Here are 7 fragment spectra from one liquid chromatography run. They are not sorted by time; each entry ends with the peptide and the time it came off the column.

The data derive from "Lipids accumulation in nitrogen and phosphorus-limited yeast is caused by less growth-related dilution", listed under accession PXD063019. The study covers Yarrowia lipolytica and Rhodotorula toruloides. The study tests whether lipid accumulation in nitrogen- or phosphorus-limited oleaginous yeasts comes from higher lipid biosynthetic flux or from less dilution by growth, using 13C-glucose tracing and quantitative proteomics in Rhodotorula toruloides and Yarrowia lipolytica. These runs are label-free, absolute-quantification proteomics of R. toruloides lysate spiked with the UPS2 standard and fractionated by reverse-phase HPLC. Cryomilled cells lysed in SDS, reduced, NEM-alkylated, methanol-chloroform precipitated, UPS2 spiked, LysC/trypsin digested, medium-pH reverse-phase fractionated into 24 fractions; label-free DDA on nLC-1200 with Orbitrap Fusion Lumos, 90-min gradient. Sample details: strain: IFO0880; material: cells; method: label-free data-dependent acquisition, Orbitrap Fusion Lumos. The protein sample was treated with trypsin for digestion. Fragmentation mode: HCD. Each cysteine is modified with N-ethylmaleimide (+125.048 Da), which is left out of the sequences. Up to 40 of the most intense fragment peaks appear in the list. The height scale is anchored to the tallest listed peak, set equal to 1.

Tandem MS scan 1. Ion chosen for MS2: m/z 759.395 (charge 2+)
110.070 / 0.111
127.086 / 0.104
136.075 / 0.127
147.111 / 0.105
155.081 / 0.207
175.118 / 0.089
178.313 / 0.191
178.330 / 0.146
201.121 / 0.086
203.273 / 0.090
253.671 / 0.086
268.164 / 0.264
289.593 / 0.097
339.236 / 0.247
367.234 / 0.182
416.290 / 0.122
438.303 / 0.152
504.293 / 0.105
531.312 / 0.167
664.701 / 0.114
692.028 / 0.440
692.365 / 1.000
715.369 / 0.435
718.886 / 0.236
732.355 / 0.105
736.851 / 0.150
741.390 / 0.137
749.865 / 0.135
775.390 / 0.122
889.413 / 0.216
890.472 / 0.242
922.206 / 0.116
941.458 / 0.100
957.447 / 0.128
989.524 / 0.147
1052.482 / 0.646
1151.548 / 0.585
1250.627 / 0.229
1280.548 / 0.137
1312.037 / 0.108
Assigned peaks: y1 +K 147.111 | y4 +GIV 416.290 | y5 +N[Deamidated] 531.312 | y7 +ED 775.390 | y8 +N 889.413 | y9 +Y 1052.482 | y10 +V 1151.548 | y11 +V 1250.627 | b2 +GP 155.081 | b3 +L 268.164 | b4 +V 367.234 | a2 127.086 | a4 339.236 | imm Y 136.075
Suggested sequence: GPLVVYNEDN[Deamidated]GIVK
Estimated confidence: 0.98
Retention time: 55.4 min

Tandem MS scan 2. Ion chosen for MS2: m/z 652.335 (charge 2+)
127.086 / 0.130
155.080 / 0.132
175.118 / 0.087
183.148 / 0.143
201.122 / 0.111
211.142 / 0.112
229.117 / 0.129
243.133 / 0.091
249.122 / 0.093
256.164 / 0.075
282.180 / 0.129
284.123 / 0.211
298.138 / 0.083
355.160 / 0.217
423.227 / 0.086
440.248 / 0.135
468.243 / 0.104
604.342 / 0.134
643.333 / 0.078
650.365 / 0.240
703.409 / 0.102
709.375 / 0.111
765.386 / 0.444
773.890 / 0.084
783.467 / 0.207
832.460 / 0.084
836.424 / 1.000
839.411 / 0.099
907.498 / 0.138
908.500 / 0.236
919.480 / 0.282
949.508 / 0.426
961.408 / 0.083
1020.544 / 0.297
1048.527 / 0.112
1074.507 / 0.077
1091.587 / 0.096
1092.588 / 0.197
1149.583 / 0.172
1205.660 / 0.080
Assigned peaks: y1 +R 175.118 | y5 650.365 | y6 +N[Deamidated] 765.386 | y7 +A 836.424 | y8 +L 949.508 | y9 +A 1020.544 | y10 +E 1149.583 | b2 +GP 155.080 | b3 +E 284.123 | b4 +A 355.160 | b5 +L 468.243 | a2 127.086 | a5 440.248 | prec-H2O(2+) 643.333 | int(FT) 249.122 | int(ALA) 256.164 | int(PEA) 298.138
Suggested sequence: GPEALAN[Deamidated]NLFTR
Estimated confidence: 0.95
Retention time: 60.6 min

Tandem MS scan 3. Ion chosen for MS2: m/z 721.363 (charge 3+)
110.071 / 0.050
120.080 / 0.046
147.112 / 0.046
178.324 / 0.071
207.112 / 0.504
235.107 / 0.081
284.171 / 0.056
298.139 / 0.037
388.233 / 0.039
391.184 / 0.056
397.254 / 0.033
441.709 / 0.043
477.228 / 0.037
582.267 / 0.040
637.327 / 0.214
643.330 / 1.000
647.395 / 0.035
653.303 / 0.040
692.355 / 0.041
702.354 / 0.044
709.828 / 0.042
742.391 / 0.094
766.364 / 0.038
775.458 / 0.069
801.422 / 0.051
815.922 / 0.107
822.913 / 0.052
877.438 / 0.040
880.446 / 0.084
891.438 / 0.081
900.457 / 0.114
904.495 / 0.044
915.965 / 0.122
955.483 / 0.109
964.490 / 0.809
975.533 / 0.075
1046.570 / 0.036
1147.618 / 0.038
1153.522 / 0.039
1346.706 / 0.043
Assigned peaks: y1 +K 147.112 | y2 +H 284.171 | y3 +L 397.254 | y5 +HI 647.395 | y7 +GA 775.458 | y7(2+) 388.233 | y8 +E 904.495 | y9 +A 975.533 | y10 +A 1046.570 | y11 +T 1147.618 | y13 +AQ 1346.706 | y14(2+) +H 742.391 | y15(2+) +F 815.922 | y16(2+) +E 880.446 | y17(2+) +A 915.965 | y18(2+) +P 964.490 | y18(3+) 643.330 | y19(3+) +F 692.355 | b2 +SF 235.107 | y18-H2O(2+) 955.483 | a2 207.112 | int(PAE) 298.139 | int(PAEFH) 582.267 | int(PAEFHA) 653.303 | imm H 110.071 | imm F 120.080
Suggested sequence: SFPAEFHAQTAAEGAHILHK
Estimated confidence: 0.99
Retention time: 56.4 min

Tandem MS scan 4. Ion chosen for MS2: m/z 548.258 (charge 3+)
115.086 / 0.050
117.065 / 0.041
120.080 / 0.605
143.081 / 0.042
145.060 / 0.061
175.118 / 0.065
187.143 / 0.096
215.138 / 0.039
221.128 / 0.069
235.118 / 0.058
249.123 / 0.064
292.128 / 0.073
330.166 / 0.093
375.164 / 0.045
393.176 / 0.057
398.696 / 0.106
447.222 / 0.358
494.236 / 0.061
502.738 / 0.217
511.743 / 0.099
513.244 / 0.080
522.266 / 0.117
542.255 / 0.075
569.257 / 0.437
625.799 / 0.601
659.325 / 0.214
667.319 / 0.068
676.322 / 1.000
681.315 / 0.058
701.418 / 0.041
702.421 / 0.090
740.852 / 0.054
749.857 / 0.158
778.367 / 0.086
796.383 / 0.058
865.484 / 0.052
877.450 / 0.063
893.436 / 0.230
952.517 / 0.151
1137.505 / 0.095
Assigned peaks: y1 +R 175.118 | y4 +FAE 522.266 | y5 +H 659.325 | y5(2+) 330.166 | y6 +H 796.383 | y6(2+) 398.696 | y7 +P 893.436 | y7(2+) 447.222 | y8(2+) +E 511.743 | y9 +D 1137.505 | y9(2+) 569.257 | y10(2+) +L 625.799 | y11(2+) +T 676.322 | y12(2+) +F 749.857 | y13(2+) +G 778.367 | b2 +SG 145.060 | b3 +F 292.128 | b4 +T 393.176 | y8-H2O(2+) 502.738 | y11-H2O(2+) 667.319 | y12-H2O(2+) 740.852 | b4-H2O 375.164 | a2 117.065 | prec-H2O(3+) 542.255 | int(TL-CO) 187.143 | int(TL) 215.138 | int(FT-CO) 221.128 | int(PH) 235.118 | int(FT) 249.123 | imm F 120.080
Suggested sequence: SGFTLDEPHHFAER
Estimated confidence: 0.99
Retention time: 43.0 min

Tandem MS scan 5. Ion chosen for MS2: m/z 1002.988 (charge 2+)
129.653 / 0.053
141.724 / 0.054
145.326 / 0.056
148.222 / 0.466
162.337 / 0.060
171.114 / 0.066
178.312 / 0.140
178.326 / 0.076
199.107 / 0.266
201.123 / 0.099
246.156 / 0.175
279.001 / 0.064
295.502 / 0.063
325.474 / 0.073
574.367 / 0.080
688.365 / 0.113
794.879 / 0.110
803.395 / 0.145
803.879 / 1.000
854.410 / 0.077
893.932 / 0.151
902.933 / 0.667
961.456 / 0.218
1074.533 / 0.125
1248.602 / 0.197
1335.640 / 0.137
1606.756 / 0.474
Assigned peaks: y2 +AR 246.156 | y6 688.365 | y7 +D 803.395 | y9 +SA 961.456 | y10 +L 1074.533 | y12 +SS 1248.602 | y13 +S 1335.640 | y16 +PSS 1606.756 | y16(2+) 803.879 | y17(2+) +T 854.410 | y18(2+) +P 902.933 | b2 +SL 201.123 | y16-H2O(2+) 794.879 | y18-H2O(2+) 893.932 | int(PT-CO) 171.114 | int(PT) 199.107
Suggested sequence: SLPTPSSSSSLSADDLVDAR
Estimated confidence: 0.99
Retention time: 62.3 min

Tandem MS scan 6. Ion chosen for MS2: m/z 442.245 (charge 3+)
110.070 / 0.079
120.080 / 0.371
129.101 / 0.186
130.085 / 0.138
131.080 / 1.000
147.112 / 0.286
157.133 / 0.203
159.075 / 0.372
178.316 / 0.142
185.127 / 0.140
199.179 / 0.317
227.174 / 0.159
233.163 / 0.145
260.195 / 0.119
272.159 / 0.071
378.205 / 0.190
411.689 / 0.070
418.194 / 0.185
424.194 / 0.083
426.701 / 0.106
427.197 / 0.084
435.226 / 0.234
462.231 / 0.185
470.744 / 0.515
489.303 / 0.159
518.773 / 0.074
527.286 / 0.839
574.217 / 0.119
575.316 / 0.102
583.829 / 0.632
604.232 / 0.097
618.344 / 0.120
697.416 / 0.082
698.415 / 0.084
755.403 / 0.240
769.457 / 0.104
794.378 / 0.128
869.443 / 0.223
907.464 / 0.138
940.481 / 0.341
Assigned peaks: y1 +K 147.112 | y2 +L 260.195 | y4 +TQ 489.303 | y5 +E 618.344 | y6 +H 755.403 | y6(2+) 378.205 | y7 +N 869.443 | y7(2+) 435.226 | y8 +A 940.481 | y8(2+) 470.744 | y9(2+) +L 527.286 | y10(2+) +L 583.829 | b2 +SA 159.075 | b3 +L 272.159 | y1-H2O 129.101 | y1-NH3 130.085 | y8-NH3(2+) 462.231 | y9-NH3(2+) 518.773 | y10-NH3(2+) 575.316 | a2 131.080 | int(AL-CO) 157.133 | int(AL) 185.127 | int(LL-CO) 199.179 | int(LL) 227.174 | imm H 110.070
Suggested sequence: SALLANHETQLK
Estimated confidence: 0.99
Retention time: 33.8 min

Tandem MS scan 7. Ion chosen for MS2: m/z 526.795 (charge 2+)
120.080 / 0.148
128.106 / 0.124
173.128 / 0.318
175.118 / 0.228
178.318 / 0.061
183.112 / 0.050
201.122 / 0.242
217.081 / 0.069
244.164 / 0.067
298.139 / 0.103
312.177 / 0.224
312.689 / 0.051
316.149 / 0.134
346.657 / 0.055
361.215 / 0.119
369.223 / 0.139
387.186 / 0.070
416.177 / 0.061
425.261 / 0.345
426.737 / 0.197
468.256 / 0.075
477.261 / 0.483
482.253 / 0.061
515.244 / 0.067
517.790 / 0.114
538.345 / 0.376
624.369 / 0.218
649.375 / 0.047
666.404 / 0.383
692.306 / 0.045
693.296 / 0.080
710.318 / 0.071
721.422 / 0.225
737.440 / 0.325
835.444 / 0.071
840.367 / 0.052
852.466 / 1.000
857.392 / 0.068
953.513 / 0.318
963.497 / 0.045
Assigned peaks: y1 +R 175.118 | y2 +H 312.177 | y3 +I 425.261 | y4 +I 538.345 | y5 +Q 666.404 | y6 +A 737.440 | y6(2+) 369.223 | y7 +D 852.466 | y7(2+) 426.737 | y8 +T 953.513 | y8(2+) 477.261 | b2 +VT 201.122 | b3 +D 316.149 | b4 +A 387.186 | b5 +Q 515.244 | y5-NH3 649.375 | y7-NH3 835.444 | y8-H2O(2+) 468.256 | b2-H2O 183.112 | b3-H2O 298.139 | a2 173.128 | prec-H2O(2+) 517.790 | int(TD) 217.081 | int(TDAQ) 416.177
Suggested sequence: VTDAQIIHR
Estimated confidence: 0.99
Retention time: 36.0 min